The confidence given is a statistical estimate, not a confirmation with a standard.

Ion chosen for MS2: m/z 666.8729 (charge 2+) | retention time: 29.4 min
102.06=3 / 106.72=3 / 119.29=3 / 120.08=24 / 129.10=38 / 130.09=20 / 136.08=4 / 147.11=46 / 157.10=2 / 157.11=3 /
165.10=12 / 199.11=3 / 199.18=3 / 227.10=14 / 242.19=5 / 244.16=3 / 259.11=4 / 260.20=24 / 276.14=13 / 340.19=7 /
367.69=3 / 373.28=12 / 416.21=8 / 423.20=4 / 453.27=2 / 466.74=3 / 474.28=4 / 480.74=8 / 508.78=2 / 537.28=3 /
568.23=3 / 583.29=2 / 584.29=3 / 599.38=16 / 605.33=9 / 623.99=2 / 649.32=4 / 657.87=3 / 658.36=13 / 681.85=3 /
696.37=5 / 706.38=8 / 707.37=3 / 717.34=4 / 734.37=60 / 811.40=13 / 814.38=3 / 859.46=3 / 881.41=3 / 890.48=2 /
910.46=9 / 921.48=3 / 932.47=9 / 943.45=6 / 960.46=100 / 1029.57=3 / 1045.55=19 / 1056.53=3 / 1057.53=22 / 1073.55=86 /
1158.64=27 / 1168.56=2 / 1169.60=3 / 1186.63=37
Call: RFGLMEPELIK 99%
Modified residues: none
Molecular formula: C61H101N15O16S
Calculated mass: 1331.7271 Da
Mass error: +3.1 ppm
Protein's organism: Methanococcus maripaludis
Observed mass: 1331.731 Da
Stretches of unproven order: R1-F2, G3-L4
Marked peaks: [(147.11, "y1"), (260.20, "y2"), (373.28, "y3"), (599.38, "y5"), (859.46, "y7"), (1029.57, "y9"), (474.28, "b4"), (605.33, "b5"), (734.37, "b6"), (367.69, "b6 2+"), (416.21, "b7 2+"), (960.46, "b8"), (480.74, "b8 2+"), (1073.55, "b9"), (537.28, "b9 2+"), (1186.63, "b10"), (129.10, "y1-H2O"), (130.09, "y1-NH3"), (242.19, "y2-H2O"), (1158.64, "y10-H2O"), (717.34, "b6-NH3"), (1056.53, "b9-NH3"), (1169.60, "b10-NH3"), (706.38, "a6"), (932.47, "a8"), (1045.55, "a9"), (657.87, "parent-H2O 2+"), (658.36, "parent-NH3 2+"), (199.11, "internal EP-CO"), (227.10, "internal EP"), (340.19, "internal PEL"), (453.27, "internal PELI"), (102.06, "imm E"), (120.08, "imm F")]

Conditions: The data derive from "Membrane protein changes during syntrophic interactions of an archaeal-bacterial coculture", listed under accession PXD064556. Species listed for the study: Nitratidesulfovibrio vulgaris str. Hildenborough and Methanococcus maripaludis S2. Experimental condition: treatment: monoculture; material: whole cells; medium: CCMA medium, anaerobic, 37 °C; time: stationary phase. The proteins had been digested by trypsin. Instrument: Orbitrap Exploris 480 (fragmentation by HCD).